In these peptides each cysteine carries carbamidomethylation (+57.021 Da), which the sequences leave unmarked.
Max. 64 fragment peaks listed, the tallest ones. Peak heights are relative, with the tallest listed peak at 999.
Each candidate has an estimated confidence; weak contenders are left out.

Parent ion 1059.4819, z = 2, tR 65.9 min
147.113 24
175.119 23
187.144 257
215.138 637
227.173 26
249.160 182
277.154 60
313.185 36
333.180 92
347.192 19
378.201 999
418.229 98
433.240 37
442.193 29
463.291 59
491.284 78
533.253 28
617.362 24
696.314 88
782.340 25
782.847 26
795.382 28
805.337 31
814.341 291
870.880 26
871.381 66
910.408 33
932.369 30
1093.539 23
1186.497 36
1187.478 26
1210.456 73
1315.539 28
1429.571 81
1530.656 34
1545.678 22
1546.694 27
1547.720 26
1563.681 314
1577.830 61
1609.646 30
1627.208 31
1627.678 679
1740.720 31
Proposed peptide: TIYIPTNEEM(+15.99)DVYDAAEK (99%)
Explained peaks:
147.113 24 y1
175.119 23 ?
187.144 257 a2
215.138 637 b2
227.173 26 ?
249.160 182 internal-IY-CO
277.154 60 internal-IY
313.185 36 ?
333.180 92 ?
347.192 19 y3
378.201 999 b3
418.229 98 y4
433.240 37 ?
442.193 29 internal-PTNE
463.291 59 a4
491.284 78 b4
533.253 28 y5
617.362 24 ?
696.314 88 y6
782.340 25 y14-CH4SO++
782.847 26 y14-CH4SO++ isotope
795.382 28 y7
805.337 31 y14-H2O++
814.341 291 y14++
870.880 26 y15++
871.381 66 ?
910.408 33 y8
932.369 30 ?
1093.539 23 ?
1186.497 36 y10
1187.478 26 ?
1210.456 73 ?
1315.539 28 y11
1429.571 81 y12
1530.656 34 ?
1545.678 22 ?
1546.694 27 ?
1547.720 26 ?
1563.681 314 y14-CH4SO
1577.830 61 ?
1609.646 30 y14-H2O
1627.208 31 ?
1627.678 679 y14
1740.720 31 ?

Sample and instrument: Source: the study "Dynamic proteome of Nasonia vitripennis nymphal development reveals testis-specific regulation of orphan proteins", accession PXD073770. Biological source: Nasonia vitripennis. Proteolysis: trypsin. MS/MS acquired on Q Exactive HF.